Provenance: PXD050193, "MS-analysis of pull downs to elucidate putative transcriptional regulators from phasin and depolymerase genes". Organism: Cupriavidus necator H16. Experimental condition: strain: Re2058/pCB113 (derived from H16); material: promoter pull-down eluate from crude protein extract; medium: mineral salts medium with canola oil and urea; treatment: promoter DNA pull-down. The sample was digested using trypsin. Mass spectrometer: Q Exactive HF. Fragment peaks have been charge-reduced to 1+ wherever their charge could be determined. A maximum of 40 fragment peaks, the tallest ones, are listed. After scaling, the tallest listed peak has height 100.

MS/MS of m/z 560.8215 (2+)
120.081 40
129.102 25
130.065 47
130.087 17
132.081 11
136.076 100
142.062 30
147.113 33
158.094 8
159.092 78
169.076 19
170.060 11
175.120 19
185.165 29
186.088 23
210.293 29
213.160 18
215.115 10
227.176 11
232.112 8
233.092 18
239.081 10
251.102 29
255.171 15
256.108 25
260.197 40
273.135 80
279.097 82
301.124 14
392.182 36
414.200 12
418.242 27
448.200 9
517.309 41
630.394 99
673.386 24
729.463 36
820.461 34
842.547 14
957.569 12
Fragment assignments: {"y1 +R": 175.12, "y4 +SVG": 418.24, "y5 +V": 517.31, "y6 +L": 630.39, "y7 +V": 729.46, "y8 +L": 842.55, "y9 +D": 957.57, "b2 +YD": 279.10, "b3 +L": 392.18, "y1-NH3": 158.09, "y2-NH3": 215.12, "a2": 251.10, "internal LV-CO": 185.17, "internal LV": 213.16, "Y immonium": 136.08}
ID: YDLVLVSVGR - firm, 99%
Modified residues: none
Theoretical neutral mass: 1119.6288 Da
Explained intensity: 46%
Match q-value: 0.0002
Residues the ladder does not order: S7-G9